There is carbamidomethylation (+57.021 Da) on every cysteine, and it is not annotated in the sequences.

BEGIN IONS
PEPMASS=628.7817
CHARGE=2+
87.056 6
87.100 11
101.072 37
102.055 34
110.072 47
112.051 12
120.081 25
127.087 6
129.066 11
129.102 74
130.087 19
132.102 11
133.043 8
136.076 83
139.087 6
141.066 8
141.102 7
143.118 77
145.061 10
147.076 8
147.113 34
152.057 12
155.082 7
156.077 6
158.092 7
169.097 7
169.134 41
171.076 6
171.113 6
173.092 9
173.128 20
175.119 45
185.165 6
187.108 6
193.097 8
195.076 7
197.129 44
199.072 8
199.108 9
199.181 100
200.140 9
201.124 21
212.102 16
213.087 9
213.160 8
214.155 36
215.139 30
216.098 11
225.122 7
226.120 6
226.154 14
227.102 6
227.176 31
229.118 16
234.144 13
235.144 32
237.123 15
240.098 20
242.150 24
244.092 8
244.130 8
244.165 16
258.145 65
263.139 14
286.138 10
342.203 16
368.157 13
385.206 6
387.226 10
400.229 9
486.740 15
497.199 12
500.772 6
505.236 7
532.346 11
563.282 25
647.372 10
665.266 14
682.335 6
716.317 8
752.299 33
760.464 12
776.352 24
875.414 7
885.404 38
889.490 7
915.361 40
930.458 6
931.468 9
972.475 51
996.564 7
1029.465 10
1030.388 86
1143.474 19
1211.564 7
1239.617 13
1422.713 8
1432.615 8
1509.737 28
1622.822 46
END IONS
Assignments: 175.119 (y1 +R) | 505.236 (y4 +SQD) | 665.266 (y5 +C) | 752.299 (y6 +S) | 915.361 (y7 +Y) | 1030.388 (y8 +D) | 1143.474 (y9 +L) | 227.176 (b2 +IL) | 342.203 (b3 +D) | 158.092 (y1-17) | 199.181 (a2) | 101.072 (imm(Q)) | 133.043 (imm(C(cam))) | 136.076 (imm(Y))
Candidate peptides: {"ILDYSCSQDR": 0.99}
Modified residues: only the fixed ones
Molecular formula: C51H81N15O20S
Calculated monoisotopic mass: 1255.5503 Da
Error: -1.2 ppm
Intensity explained: 27%
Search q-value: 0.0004

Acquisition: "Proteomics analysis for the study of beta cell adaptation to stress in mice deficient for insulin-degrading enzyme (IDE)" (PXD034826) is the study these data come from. organism=Mus musculus. Conditions of this sample: strain: NOD; material: pancreatic islets. Enzyme: trypsin. Instrument used: timsTOF. Processing: isotope clusters collapsed and converted to charge 1; other peaks left as measured.